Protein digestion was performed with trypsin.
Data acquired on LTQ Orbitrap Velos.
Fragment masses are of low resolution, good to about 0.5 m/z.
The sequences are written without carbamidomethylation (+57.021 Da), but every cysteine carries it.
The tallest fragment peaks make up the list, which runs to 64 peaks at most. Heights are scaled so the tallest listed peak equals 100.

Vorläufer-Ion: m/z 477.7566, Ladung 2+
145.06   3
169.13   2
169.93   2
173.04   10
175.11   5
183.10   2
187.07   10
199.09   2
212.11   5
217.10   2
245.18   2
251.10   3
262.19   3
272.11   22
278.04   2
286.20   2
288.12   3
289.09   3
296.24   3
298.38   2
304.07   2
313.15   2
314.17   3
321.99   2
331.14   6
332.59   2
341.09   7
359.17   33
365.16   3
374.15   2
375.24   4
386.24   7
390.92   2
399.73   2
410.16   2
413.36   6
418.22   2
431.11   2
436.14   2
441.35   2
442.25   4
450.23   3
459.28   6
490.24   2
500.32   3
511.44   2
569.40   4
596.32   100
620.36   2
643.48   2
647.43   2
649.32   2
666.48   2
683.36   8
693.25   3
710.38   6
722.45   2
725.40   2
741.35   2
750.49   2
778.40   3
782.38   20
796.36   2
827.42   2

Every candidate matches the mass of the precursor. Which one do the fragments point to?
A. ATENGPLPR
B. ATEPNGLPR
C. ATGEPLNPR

Answer: C
Count of matched b and y ions: 6 for A, 6 for B and 12 for C.

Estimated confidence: high, 99%
Explained peaks: y5 (596.32); b4 (359.17); y2 (272.11); y7 (782.38); b2 (173.04); b7 (683.36); b4-H2O (341.09); y3 (386.24); a4 (331.14); b3-H2O (212.11); y1 (175.11); b6 (569.40); y8^2 (442.25); a2 (145.06)